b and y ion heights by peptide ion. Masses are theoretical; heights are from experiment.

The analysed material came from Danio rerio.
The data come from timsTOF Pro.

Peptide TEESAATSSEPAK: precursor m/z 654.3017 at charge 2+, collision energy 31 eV
* [315.203,23] y3
* [360.140,72] b3
* [444.245,31] y4
* [447.172,34] b4
* [518.209,57] b5
* [531.277,35] y5
* [589.246,28] b6
* [618.309,6] y6
* [690.294,14] b7
* [719.357,100] y7
* [777.326,15] b8
* [790.394,16] y8
* [861.431,53] y9
* [948.463,47] y10
* [993.401,21] b10
* [1077.506,31] y11
* [1206.548,22] y12

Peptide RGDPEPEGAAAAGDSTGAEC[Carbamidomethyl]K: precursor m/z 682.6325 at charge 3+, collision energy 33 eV
* [307.143,27] y2
* [326.656,43] b6(2+)
* [329.157,53] b3
* [391.177,59] b7(2+)
* [419.688,42] b8(2+)
* [426.210,7] b4
* [436.186,39] y3
* [455.207,44] b9(2+)
* [490.725,62] b10(2+)
* [498.209,33] y10(2+)
* [507.223,40] y4
* [526.244,42] b11(2+)
* [555.252,100] b5
* [564.245,31] y5
* [665.292,28] y6
* [752.324,37] y7
* [781.348,19] b7
* [838.369,50] b8
* [867.351,65] y8
* [909.406,81] b9
* [924.373,52] y9
* [980.443,29] b10
* [995.410,30] y10
* [1051.480,8] b11
* [1066.447,22] y11
* [1137.484,17] y12
* [1208.521,32] y13

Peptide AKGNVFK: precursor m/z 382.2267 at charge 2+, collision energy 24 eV
* [257.161,19] b3
* [294.181,17] y2
* [371.204,9] b4
* [393.250,15] y3
* [470.272,22] b5
* [507.293,12] y4
* [564.314,100] y5
* [617.341,8] b6
* [692.409,13] y6

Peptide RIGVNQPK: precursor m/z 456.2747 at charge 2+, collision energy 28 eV
* [244.166,12] y2
* [270.192,13] b2
* [327.214,28] b3
* [372.224,10] y3
* [426.282,43] b4
* [486.267,15] y4
* [540.325,100] b5
* [642.357,20] y6
* [668.384,100] b6
* [755.441,10] y7
* [765.437,7] b7

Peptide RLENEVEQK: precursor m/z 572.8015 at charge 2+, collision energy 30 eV
* [275.171,54] y2
* [399.235,24] b3
* [404.214,54] y3
* [503.282,33] y4
* [513.278,100] b4
* [632.325,30] y5
* [642.321,54] b5
* [741.389,34] b6
* [746.368,11] y6
* [870.432,57] b7
* [988.495,54] y8
* [998.490,26] b8

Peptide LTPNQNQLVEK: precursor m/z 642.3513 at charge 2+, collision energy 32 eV
* [215.139,51] b2
* [276.155,39] y2
* [375.224,100] y3
* [488.308,66] y4
* [554.293,21] b5
* [616.366,25] y5
* [668.336,43] b6
* [730.409,50] y6
* [796.395,93] b7
* [858.468,41] y7
* [972.511,52] y8
* [1069.564,46] y9
* [1170.611,10] y10

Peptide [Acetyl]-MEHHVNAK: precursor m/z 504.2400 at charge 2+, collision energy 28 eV
* [218.150,44] y2
* [303.101,56] b2
* [332.193,56] y3
* [431.261,25] y4
* [440.160,50] b3
* [568.320,57] y5
* [577.219,100] b4
* [676.287,42] b5
* [705.379,37] y6
* [790.330,9] b6
* [834.422,30] y7
* [861.367,31] b7

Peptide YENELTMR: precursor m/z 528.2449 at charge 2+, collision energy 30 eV
* [293.113,42] b2
* [306.159,25] y2
* [407.156,41] b3
* [407.207,74] y3
* [520.291,31] y4
* [536.199,21] b4
* [649.334,51] y5
* [763.377,100] y6
* [892.419,100] y7

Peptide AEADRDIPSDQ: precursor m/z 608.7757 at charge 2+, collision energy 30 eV
* [262.103,13] y2
* [272.124,17] b3
* [349.135,38] y3
* [446.188,58] y4
* [543.252,15] b5
* [559.272,14] y5
* [658.279,48] b6
* [771.363,100] b7
* [830.400,4] y7
* [868.416,15] b8
* [945.427,4] y8
* [955.448,23] b9
* [1016.464,18] y9
* [1070.475,29] b10

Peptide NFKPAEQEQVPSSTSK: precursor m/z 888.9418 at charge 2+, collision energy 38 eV
* [262.119,36] b2
* [335.193,35] y3
* [390.214,56] b3
* [422.225,29] y4
* [509.257,27] y5
* [558.303,26] b5
* [606.309,100] y6
* [687.346,8] b6
* [705.378,38] y7
* [815.405,32] b7
* [833.436,26] y8
* [944.447,18] b8
* [962.479,8] y9
* [1072.506,7] b9
* [1090.537,15] y10
* [1171.574,10] b10
* [1219.580,8] y11
* [1387.670,7] y13

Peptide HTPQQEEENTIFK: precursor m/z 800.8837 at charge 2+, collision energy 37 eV
* [239.114,87] b2
* [294.181,100] y2
* [407.265,100] y3
* [464.225,56] b4
* [508.313,38] y4
* [592.284,62] b5
* [622.356,47] y5
* [721.326,53] b6
* [751.398,56] y6
* [850.369,16] b7
* [880.441,42] y7
* [979.412,24] b8
* [1009.484,78] y8
* [1093.454,69] b9
* [1137.542,42] y9
* [1265.601,16] y10
* [1362.654,73] y11

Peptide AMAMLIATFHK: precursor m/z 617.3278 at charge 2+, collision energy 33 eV
* [274.122,100] b3
* [284.172,21] y2
* [532.288,33] y4
* [603.325,60] y5
* [702.368,18] b7
* [716.409,54] y6
* [829.493,35] y7
* [950.484,18] b9
* [960.534,16] y8
* [1031.571,21] y9

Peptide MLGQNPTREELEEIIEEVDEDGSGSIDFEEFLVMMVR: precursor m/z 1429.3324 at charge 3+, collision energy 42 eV
* [274.187,66] y2
* [405.228,79] y3
* [430.212,9] b4
* [536.268,91] y4
* [635.337,57] y5
* [748.421,9] y6
* [764.359,26] b13(2+)
* [764.881,34] y12(2+)
* [820.901,52] b14(2+)
* [877.443,100] b15(2+)
* [880.423,40] y15(2+)
* [895.489,20] y7
* [898.456,44] b8
* [908.934,43] y16(2+)
* [941.964,14] b16(2+)
* [966.448,49] y17(2+)
* [1006.486,28] b17(2+)
* [1024.532,19] y8
* [1027.499,28] b9
* [1030.969,25] y18(2+)
* [1056.020,61] b18(2+)
* [1088.482,12] y19(2+)
* [1113.533,41] b19(2+)
* [1156.542,31] b10
* [1202.538,22] y21(2+)
* [1235.568,20] b21(2+)
* [1264.079,9] b22(2+)
* [1267.059,12] y22(2+)
* [1269.626,39] b11
* [1307.595,58] b23(2+)
* [1323.601,26] y23(2+)
* [1336.106,22] b24(2+)
* [1380.143,9] y24(2+)
* [1436.164,34] b26(2+)
* [1631.733,9] b29(2+)

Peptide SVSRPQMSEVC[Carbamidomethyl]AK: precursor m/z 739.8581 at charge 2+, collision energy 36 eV
* [218.150,72] y2
* [378.181,47] y3
* [430.241,34] b4
* [477.249,42] y4
* [655.352,41] b6
* [693.324,61] y6
* [786.393,8] b7
* [824.364,8] y7
* [873.425,9] b8
* [952.423,30] y8
* [1002.467,21] b9
* [1049.475,100] y9
* [1101.536,47] b10
* [1261.566,18] b11
* [1332.604,19] b12